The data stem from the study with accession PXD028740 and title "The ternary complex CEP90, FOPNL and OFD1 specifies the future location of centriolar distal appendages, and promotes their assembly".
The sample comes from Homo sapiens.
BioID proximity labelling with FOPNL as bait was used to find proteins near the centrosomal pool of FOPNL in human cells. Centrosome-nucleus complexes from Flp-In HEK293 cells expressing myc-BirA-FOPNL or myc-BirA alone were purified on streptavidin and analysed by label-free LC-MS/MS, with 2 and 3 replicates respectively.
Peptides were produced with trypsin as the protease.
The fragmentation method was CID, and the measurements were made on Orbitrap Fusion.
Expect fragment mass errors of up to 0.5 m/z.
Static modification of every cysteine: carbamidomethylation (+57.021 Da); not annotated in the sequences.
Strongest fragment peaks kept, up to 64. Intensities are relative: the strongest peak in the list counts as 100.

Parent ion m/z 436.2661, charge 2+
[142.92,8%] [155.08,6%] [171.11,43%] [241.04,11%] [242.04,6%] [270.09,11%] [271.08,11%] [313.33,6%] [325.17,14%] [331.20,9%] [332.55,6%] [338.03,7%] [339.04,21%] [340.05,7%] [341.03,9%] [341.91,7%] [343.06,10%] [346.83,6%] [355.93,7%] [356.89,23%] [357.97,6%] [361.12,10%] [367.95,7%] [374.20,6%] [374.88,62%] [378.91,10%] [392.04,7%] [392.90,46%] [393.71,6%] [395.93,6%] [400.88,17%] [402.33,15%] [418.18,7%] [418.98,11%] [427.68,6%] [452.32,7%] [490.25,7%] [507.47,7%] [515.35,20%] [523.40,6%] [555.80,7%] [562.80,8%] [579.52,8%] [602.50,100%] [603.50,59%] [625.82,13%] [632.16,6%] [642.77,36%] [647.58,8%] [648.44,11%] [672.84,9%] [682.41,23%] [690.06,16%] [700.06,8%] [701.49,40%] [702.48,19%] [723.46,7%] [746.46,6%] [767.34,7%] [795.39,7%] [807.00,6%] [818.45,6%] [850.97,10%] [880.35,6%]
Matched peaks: 270.09 b3 | 339.04 b4-H2O or y3-H2O | 515.35 y5 or b6 | 602.50 y6
ID: VLGSSALPK (35%); or LGAPLPFR at M+1 (10%)
The evidence is split between these peptides.
Neutral mass: 870.518 Da